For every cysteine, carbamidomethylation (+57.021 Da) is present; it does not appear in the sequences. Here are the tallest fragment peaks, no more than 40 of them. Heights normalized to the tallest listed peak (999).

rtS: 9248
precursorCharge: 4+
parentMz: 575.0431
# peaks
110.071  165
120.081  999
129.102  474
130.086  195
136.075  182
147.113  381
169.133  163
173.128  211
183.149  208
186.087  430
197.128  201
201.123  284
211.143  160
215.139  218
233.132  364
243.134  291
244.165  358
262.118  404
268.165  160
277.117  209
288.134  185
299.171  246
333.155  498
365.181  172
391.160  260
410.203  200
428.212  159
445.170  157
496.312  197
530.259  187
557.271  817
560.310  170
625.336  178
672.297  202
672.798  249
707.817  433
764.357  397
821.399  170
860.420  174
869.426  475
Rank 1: M[Oxidation]LSIVPLLAGGGLFETGAGGSAPK + a calcium ion in place of two protons (+37.947 Da) (site open)
Confidence: 40%
Could also be: none in contention
Measured neutral mass: 2296.143 Da
Ions assigned:
147.113 → y1
244.165 → y2
672.297 → y15++
707.817 → y16++
764.357 → y17++
869.426 → y19++
560.310 → b5
129.102 → y1-H2O
130.086 → y1-NH3
860.420 → y19-H2O++
197.128 → b2-CH4SO
496.312 → b5-CH4SO
233.132 → a2
186.087 → AGG internal
299.171 → LAGG internal
120.081 → Imm-F
672.798 → y15++ isotope

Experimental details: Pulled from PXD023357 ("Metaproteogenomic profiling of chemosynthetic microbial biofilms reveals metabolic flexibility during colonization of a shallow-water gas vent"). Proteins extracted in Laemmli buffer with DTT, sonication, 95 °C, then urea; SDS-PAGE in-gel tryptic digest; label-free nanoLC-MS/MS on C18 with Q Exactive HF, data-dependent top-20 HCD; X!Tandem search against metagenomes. Conditions of this sample: organism: microbial mat metagenome (Epsilon- and Gammaproteobacteria); material: filamentous microbial biofilm; setting: shallow-water marine gas vent, about 3 m depth; extract: total protein, Laemmli buffer and urea, in-gel trypsin digest; method: label-free nanoLC-MS/MS, C18, Q Exactive HF, data-dependent acquisition. Protein cleavage by trypsin.